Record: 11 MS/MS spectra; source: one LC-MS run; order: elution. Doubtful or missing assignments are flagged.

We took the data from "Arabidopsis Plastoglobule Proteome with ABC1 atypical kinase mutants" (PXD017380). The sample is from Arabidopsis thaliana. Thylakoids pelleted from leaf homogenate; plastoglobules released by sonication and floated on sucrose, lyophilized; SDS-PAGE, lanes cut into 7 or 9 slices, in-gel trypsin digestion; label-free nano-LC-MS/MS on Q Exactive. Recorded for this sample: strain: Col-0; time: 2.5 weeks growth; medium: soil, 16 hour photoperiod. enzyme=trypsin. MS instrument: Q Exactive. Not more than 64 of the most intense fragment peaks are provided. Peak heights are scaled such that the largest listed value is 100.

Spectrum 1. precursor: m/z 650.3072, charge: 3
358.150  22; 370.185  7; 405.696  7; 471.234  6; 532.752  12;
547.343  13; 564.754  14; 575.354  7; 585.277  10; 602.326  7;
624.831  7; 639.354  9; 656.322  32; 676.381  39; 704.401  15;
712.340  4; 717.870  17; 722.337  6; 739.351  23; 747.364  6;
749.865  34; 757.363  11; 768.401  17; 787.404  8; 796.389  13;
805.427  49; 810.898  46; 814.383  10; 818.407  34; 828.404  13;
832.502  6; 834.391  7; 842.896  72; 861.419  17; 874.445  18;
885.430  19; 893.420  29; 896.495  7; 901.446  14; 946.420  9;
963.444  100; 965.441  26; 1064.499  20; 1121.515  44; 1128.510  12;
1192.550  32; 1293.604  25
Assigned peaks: 963.444 [y7] | 1064.499 [y8 +T] | 532.752 [y8^2+] | 1121.515 [y9 +G] | 1192.550 [y10 +A] | 1293.604 [y11 +T] | 796.389 [y14^2+ +LNA] | 358.150 [b3 +GHY] | 471.234 [b4 +L] | 585.277 [b5 +N] | 656.322 [b6 +A] | 757.363 [b7 +T] | 828.404 [b8 +A] | 885.430 [b9 +G] | 946.420 [y7-NH3] | 739.351 [b7-H2O] | 370.185 [b7-H2O^2+] | 405.696 [b8-H2O^2+] | 1128.510 [b11-H2O] | 564.754 [b11-H2O^2+]
Ranking:
  GHYLNATAGTC[Carbamidomethyl]E[Dehydrated]EM[Oxidation]IKR (prob. 0.45)
  GHYLNATAGTC[Carbamidomethyl]EE[Dehydrated]M[Oxidation]IKR (prob. 0.45)
The fragments leave the site open.
Observed mass: 1947.900 Da

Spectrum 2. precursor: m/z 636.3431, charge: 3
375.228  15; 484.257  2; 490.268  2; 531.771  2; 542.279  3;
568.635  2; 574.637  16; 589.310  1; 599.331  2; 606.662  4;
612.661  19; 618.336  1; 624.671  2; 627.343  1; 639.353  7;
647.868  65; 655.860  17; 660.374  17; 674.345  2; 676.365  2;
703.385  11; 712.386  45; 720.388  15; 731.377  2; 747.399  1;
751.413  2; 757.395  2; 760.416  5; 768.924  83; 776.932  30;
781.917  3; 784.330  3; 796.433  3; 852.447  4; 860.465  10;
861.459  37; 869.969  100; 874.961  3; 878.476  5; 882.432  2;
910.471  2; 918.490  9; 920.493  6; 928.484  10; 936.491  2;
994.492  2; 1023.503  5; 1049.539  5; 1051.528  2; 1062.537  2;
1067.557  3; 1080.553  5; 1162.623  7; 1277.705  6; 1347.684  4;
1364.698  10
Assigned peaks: 375.228 [y3 +LSR] | 490.268 [y4 +D] | 660.374 [y6 +GL] | 928.484 [y9 +GPN] | 599.331 [y11^2+ +LR] | 647.868 [y12^2+ +P] | 712.386 [y13^2+ +E] | 768.924 [y14^2+ +L] | 869.969 [y15^2+ +W[Oxidation]] | 918.490 [y16^2+ +P] | 612.661 [y16^3+] | 484.257 [b4] | 757.395 [y7-NH3] | 910.471 [y9-H2O] | 1067.557 [y10-NH3] | 1277.705 [y12-NH3] | 639.353 [y12-NH3^2+] | 703.385 [y13-H2O^2+] | 760.416 [y14-NH3^2+] | 861.459 [y15-NH3^2+]
Ranking:
  APW[Oxidation]LEPLRGPNGLDLSR (prob. 0.75)
Observed mass: 1906.007 Da

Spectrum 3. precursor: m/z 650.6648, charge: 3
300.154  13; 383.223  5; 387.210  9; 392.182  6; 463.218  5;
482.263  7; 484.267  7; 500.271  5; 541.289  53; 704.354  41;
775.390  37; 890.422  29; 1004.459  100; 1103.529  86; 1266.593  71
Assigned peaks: no ion series assigned
Ranking: no reliable match
Observed mass: 1948.973 Da

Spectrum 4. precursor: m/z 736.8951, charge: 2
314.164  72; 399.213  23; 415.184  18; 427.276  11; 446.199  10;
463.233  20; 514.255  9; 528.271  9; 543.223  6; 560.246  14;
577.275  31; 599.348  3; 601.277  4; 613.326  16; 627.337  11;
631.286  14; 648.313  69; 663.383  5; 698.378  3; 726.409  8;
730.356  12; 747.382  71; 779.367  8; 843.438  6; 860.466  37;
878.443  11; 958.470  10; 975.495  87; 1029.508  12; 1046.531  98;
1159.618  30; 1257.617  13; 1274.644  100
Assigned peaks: 463.233 [y3 +NW[Oxidation]K] | 577.275 [y4 +N] | 648.313 [y5 +A] | 747.382 [y6 +V] | 860.466 [y7 +I] | 975.495 [y8 +D] | 1046.531 [y9 +A] | 1159.618 [y10 +L] | 1274.644 [y11 +D] | 613.326 [b6] | 726.409 [b7 +I] | 560.246 [y4-NH3] | 631.286 [y5-NH3] | 730.356 [y6-NH3] | 843.438 [y7-NH3] | 958.470 [y8-NH3] | 1029.508 [y9-NH3] | 1257.617 [y11-NH3] | 415.184 [internal-DLAD]
Ranking:
  VVDLADIVANNW[Oxidation]K (prob. 0.75)
Observed mass: 1471.776 Da

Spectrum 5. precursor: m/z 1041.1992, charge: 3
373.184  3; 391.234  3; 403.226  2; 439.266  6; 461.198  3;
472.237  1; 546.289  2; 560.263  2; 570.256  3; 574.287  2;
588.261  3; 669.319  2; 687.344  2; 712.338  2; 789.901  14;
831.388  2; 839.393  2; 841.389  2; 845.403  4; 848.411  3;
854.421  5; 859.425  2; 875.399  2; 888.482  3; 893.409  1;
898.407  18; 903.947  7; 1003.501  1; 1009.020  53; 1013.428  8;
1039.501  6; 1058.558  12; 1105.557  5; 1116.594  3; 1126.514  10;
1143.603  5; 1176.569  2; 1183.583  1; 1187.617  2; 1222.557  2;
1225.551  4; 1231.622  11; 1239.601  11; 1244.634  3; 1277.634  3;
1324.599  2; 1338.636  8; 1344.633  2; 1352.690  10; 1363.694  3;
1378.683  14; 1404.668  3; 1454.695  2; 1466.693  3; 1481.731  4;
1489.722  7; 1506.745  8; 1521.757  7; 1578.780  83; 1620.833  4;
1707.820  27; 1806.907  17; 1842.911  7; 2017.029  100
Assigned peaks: 403.226 [y3 +IDR] | 712.338 [y5 +H[Carbamidomethyl]D] | 841.389 [y6 +E] | 898.407 [y7 +G] | 1013.428 [y8 +D] | 1126.514 [y9 +L] | 1239.601 [y10 +L] | 1352.690 [y11 +I] | 1481.731 [y12 +E] | 1578.780 [y13 +P] | 789.901 [y13^2+] | 1707.820 [y14 +E] | 854.421 [y14^2+] | 1806.907 [y15 +V] | 903.947 [y15^2+] | 2017.029 [y17 +PI] | 1009.020 [y17^2+] | 1058.558 [y18^2+ +V] | 1143.603 [y20^2+ +GL] | 1244.634 [y22^2+ +DS] | 893.409 [b9] | 1105.557 [b11 +LV] | 1222.557 [y10-NH3] | 845.403 [y14-H2O^2+] | 875.399 [b9-H2O]
Ranking:
  YAAISQDSGLVPIVEPEILLDGEH[Carbamidomethyl]DIDR (prob. 0.70)
Observed mass: 3120.576 Da

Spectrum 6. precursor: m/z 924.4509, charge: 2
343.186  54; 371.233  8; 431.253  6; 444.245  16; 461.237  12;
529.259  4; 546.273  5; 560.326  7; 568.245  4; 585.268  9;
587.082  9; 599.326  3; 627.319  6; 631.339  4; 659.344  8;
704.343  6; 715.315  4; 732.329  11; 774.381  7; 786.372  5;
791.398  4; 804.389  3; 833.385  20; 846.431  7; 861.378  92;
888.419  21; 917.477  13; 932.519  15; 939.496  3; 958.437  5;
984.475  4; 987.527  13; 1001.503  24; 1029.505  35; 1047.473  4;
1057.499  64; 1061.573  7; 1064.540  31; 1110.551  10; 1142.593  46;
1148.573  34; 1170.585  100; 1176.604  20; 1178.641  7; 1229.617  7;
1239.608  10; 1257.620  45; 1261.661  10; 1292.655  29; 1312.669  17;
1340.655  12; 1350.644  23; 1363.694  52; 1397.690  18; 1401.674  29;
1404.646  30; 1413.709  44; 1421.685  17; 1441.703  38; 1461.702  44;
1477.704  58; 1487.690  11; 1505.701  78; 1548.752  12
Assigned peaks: 444.245 [y4] | 791.398 [y7 +LSM[Oxidation]] | 987.527 [y9 +PV] | 585.268 [b5] | 732.329 [b6 +F] | 861.378 [b7 +E] | 958.437 [b8 +P] | 1057.499 [b9 +V] | 529.259 [b9^2+] | 1170.585 [b10 +L] | 1257.620 [b11 +S] | 1404.646 [b12 +M[Oxidation]] | 1505.701 [b13 +T] | 774.381 [y7-NH3] | 568.245 [b5-NH3] | 715.315 [b6-NH3] | 1239.608 [b11-H2O] | 1340.655 [b12-CH4SO] | 1441.703 [b13-CH4SO] | 1487.690 [b13-H2O] | 704.343 [a6] | 833.385 [a7] | 1029.505 [a9] | 1142.593 [a10] | 1229.617 [a11] | 1477.704 [a13]
Ranking:
  [Formyl]-GIDRDFEPVLSM[Oxidation]TPLN (prob. 0.75)
Observed mass: 1846.887 Da

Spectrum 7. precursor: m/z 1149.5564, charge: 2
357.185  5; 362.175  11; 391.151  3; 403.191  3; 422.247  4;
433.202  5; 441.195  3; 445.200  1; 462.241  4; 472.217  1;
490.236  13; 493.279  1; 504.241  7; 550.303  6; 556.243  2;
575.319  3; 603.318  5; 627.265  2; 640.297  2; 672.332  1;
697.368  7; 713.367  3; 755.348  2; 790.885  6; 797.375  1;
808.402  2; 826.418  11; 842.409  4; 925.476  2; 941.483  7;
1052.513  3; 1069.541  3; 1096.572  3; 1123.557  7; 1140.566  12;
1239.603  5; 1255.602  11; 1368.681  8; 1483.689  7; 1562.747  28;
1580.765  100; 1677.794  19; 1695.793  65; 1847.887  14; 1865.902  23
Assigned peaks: no ion series assigned
Ranking: no peptide assigned
Observed mass: 2297.098 Da

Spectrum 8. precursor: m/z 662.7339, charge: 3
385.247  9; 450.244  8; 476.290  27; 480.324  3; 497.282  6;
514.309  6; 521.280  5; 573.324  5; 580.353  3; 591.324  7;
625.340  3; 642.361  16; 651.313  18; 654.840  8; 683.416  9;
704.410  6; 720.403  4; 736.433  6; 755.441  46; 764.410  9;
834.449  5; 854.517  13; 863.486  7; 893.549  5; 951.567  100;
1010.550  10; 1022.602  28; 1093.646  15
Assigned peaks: 514.309 [y4] | 642.361 [y5 +Q] | 755.441 [y6 +L] | 854.517 [y7 +V] | 951.567 [y8 +P] | 476.290 [y8^2+] | 1022.602 [y9 +A] | 1093.646 [y10 +A] | 385.247 [b4] | 683.416 [b7 +LQG] | 893.549 [b9 +PL] | 497.282 [y4-NH3] | 625.340 [y5-NH3] | 736.433 [y14-NH3^2+] | 480.324 [b5-H2O] | 704.410 [internal-PVLQH[Oxidation]L]
Ranking:
  SLLALQGPLAAPVLQH[Oxidation]LTK (prob. 0.35)
Observed mass: 1985.180 Da

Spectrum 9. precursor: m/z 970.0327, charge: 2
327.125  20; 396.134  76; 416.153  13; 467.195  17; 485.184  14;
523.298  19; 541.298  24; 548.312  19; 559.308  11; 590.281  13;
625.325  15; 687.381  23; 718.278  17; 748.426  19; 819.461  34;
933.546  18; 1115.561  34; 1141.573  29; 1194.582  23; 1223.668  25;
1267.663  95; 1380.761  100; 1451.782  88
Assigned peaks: 548.312 [y6] | 748.426 [y8 +SI] | 819.461 [y9 +A] | 1267.663 [y13] | 1380.761 [y14 +L] | 1451.782 [y15 +A] | 559.308 [b6] | 625.325 [y13-H2O^2+] | 541.298 [b6-H2O]
Ranking:
  TTLTAALTM[Dioxidation]ALASIGSSVAK (prob. 0.40)
Observed mass: 1938.051 Da

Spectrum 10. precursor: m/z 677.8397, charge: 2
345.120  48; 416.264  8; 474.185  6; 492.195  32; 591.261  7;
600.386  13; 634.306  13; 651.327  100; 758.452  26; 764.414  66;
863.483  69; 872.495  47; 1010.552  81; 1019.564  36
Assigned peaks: 651.327 [y5] | 764.414 [y6 +I] | 863.483 [y7 +V] | 1010.552 [y8 +F] | 345.120 [b3 +[Formyl]-QGM] | 492.195 [b4 +F] | 591.261 [b5 +V] | 634.306 [y5-NH3] | 474.185 [b4-H2O]
Ranking:
  [Formyl]-QGMFVIPFMTR (prob. 0.40)
Observed mass: 1353.665 Da

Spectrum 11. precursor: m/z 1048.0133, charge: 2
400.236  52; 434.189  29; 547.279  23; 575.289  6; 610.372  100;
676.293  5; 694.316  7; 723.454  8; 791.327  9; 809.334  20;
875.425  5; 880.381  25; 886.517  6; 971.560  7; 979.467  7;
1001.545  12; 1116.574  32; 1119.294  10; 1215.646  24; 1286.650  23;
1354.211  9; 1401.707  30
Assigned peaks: 400.236 [y3 +PQR] | 610.372 [y5 +PI] | 723.454 [y6 +I] | 886.517 [y7 +Y] | 1001.545 [y8 +D] | 1116.574 [y9 +D] | 1215.646 [y10 +V] | 1401.707 [y12 +DA] | 434.189 [b3 +[Formyl]-IYE] | 547.279 [b4 +L] | 694.316 [b5 +M[Oxidation]] | 809.334 [b6 +D] | 880.381 [b7 +A] | 791.327 [b6-H2O]
Ranking:
  [Formyl]-IYELM[Oxidation]DAVDDYIPIPQR (prob. 0.90)
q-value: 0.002
Observed mass: 2094.012 Da
Order not fixed by the main ion series: I1-E3, P13-I14, P15-R17